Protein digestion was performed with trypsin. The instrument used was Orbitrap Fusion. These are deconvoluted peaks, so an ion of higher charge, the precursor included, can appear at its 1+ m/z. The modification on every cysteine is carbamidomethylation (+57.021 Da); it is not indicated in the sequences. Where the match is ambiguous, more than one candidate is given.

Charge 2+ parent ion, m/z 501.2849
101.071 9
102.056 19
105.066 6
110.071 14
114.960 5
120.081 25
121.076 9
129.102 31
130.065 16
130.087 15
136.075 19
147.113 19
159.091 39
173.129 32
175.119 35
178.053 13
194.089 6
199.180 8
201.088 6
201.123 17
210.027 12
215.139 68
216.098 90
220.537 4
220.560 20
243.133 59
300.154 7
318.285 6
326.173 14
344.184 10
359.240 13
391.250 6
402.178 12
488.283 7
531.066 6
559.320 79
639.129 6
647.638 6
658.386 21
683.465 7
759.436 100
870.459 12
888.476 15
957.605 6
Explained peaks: 175.119 is y1; 359.240 is y3; 488.283 is y4; 559.320 is y5; 658.386 is y6; 759.436 is y7; 888.476 is y8; 243.133 is b2; 344.184 is b3; 870.459 is y8-H2O; 326.173 is b3-H2O; 215.139 is a2; 173.129 is TV-CO internal; 201.088 is AE internal; 201.123 is TV internal; 300.154 is VAE internal; 102.056 is immonium E
ID: LETVAEIAR
Reliability: secure
Modified residues: none
Mass error: -0.1 ppm
Bonds covered: 7 of 8
Residues whose order the peaks leave open: I7-A8